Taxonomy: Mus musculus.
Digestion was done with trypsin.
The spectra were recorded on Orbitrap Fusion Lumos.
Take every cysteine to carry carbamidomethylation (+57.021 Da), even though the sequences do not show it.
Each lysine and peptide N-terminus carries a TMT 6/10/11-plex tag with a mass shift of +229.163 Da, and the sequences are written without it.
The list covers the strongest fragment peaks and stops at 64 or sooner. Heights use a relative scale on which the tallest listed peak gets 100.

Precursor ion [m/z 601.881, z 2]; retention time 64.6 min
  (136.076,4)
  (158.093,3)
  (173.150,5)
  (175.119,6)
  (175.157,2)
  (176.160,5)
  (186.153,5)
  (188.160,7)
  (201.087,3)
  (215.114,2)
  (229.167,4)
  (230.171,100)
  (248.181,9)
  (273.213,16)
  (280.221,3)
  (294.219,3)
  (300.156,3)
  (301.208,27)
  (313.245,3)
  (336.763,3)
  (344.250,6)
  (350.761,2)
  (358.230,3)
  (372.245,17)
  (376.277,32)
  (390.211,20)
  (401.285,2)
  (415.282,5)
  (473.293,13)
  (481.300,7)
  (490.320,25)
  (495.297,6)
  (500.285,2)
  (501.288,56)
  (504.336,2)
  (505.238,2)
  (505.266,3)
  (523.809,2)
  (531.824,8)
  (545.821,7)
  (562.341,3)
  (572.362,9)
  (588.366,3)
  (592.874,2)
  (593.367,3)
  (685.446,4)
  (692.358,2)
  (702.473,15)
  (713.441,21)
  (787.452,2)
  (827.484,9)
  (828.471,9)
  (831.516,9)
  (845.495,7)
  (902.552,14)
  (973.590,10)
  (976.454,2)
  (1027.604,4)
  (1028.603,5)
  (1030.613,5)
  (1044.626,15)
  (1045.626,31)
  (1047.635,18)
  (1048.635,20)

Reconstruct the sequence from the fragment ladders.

The precursor appears at m/z 601.881 with charge 2+; its neutral mass is 1201.747 Da.

y series, C-terminal end first, starting from the mass of water plus a proton (19.018):
y1 376.277: +357.259 = K(+229.16)
y2 490.320: +114.043 = N
y4 702.473: +212.153 = possibly L/I + V
y5 831.516: +129.043 = E
y6 902.552: +71.036 = A
What remains between the final y ion and the whole peptide (MH+)? 300.20 = A with the terminal +229.16

The b series is read from the N-terminus and starts from a proton (1.007):
b1 301.208: +300.201 = A with the terminal +229.16
b2 372.245: +71.037 = A
b3 501.288: +129.043 = E
b5 713.441: +212.153 = possibly L/I + V
b6 827.484: +114.043 = N
Step from the final b ion to the whole peptide (MH+ - H2O): 357.26 = K(+229.16)

Partial sequence: AAE(212.153 Da)NK.

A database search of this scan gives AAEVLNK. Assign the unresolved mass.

Gap 212.153 -> VL (212.152)
Calculated mass 1201.744 Da; observed 1201.747 Da.

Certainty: 95%
Fragment ions: 201.087 internal-AE | 230.171 cleaved tag | 273.213 a1 | 300.156 internal-AEV | 301.208 b1 | 344.250 a2 | 372.245 b2 | 376.277 y1 | 473.293 a3 | 490.320 y2 | 501.288 b3 | 592.874 p-H2O++ | 593.367 p-NH3++ | 685.446 y4-NH3 | 702.473 y4 | 713.441 b5 | 827.484 b6 | 831.516 y5 | 902.552 y6